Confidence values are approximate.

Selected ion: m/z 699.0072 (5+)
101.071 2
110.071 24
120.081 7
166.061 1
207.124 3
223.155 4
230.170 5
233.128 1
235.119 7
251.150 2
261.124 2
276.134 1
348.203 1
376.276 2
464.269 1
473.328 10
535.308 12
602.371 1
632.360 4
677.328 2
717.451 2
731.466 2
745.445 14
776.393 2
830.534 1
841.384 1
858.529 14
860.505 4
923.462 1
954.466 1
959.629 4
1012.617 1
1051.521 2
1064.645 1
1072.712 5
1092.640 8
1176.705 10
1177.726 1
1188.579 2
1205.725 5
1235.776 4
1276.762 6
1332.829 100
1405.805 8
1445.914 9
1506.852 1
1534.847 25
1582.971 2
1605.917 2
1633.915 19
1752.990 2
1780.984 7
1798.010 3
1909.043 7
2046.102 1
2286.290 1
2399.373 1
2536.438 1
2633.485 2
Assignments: 101.071 Q immonium; 110.071 H immonium; 120.081 F immonium; 207.124 PH-CO internal; 223.155 HL-CO internal; 230.170 whole tag; 233.128 PY-CO internal; 235.119 PH internal; 251.150 HL internal; 261.124 PY internal; 276.134 FQ internal; 348.203 LPH internal; 376.276 y1; 464.269 b2; 473.328 y2; 535.308 b3; 602.371 y3; 632.360 b4; 677.328 PHLAEE internal; 717.451 a5; 731.466 PYIK(+229.16) internal; 745.445 b5; 830.534 a6; 858.529 b6; 860.505 PYIK(+229.16)E internal; 959.629 y4; 1064.645 a8; 1072.712 y5; 1092.640 b8; 1177.726 a9; 1205.725 b9; 1235.776 y6; 1276.762 b10; 1332.829 y7; 1405.805 b11; 1445.914 y8; 1506.852 a12; 1534.847 b12; 1582.971 y9; 1605.917 a13; 1633.915 b13; 1752.990 a14; 1780.984 b14; 1909.043 b15; 2046.102 b16; 2286.290 y15; 2399.373 y16; 2536.438 y17; 2633.485 y18
First choice: (+229.16)-SFAPILPHLAEEVFQHIPYIK(+229.16)EPK(+229.16)
Probability: 0.99
Calculated monoisotopic mass: 3489.9997 Da
Matched intensity: 93%
Bond coverage: 22 of 23
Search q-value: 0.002
Protein match: Isoleucine--tRNA ligase, mitochondrial (IARS2, Q9NSE4)
Neutral mass: 3490.000 Da

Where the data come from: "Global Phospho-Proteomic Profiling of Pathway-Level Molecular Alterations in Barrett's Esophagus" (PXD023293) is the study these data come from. Sample: Homo sapiens. Sample conditions: material: esophageal biopsy; multiplexed: Barrett's esophagus, paired adjacent normal and non-Barrett's control biopsies. Digestion: trypsin. Mass spectrometer: Q Exactive HF-X. Charge deconvolution was applied to those fragments whose charge was readable.